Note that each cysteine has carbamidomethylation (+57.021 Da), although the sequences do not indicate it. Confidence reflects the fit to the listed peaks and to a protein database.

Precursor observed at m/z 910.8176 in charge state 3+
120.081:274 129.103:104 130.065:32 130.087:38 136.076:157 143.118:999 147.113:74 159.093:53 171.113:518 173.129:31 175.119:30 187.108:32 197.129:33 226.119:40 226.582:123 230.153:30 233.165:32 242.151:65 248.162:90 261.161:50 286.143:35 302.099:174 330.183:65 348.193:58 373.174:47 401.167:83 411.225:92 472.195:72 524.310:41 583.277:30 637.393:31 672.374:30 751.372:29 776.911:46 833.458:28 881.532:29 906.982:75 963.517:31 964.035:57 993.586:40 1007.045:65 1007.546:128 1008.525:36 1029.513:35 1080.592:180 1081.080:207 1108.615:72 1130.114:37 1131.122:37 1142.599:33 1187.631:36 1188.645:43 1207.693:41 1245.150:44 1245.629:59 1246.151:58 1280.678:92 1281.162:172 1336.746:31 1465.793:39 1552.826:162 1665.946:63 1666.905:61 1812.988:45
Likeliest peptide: AVADDVFSLFISEEVDKVELLYTK
Confidence: 0.99
Close rivals: none close
Formula: C126H196N26O41
Calculated monoisotopic mass: 2729.4051 Da
Cleavages seen: 20 of 23
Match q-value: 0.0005
Cleavage: one end was not made by the enzyme
Order taken from the database: A1-V2, K17-E19
Annotated peaks:
143.118,a2
171.113,b2
120.081,imm F
1080.592,y18++
302.099,int(ADD)
1552.826,y13
136.076,imm Y
1007.546,y17++ 13C
129.103,y1-H2O
411.225,y3
1280.678,y22++
248.162,y2
401.167,int(VADD)
906.982,y15++
147.113,y1
472.195,b5
1108.615,y9
1007.045,y17++
330.183,int(FSL-H2O)
242.151,b3
348.193,int(FSL)
261.161,int(LF)
776.911,y13++
1812.988,y15
1245.150,y21++
1207.693,y10
524.310,y4
993.586,y8
1465.793,y12
130.087,y1-NH3
1130.114,y19++
1187.631,y20++
286.143,int(VAD)
233.165,int(LF-CO)
1336.746,y11
963.517,y16++
637.393,y5
230.153,y2-H2O
833.458,y14++

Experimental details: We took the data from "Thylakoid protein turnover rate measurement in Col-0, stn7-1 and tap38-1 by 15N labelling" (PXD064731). Source organism: Arabidopsis thaliana. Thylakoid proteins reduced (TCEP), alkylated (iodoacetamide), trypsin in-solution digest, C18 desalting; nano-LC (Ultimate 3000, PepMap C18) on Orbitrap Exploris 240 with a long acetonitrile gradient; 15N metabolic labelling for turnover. Protease used: trypsin. Fragmentation was carried out by HCD, with Orbitrap Exploris 240 as the instrument.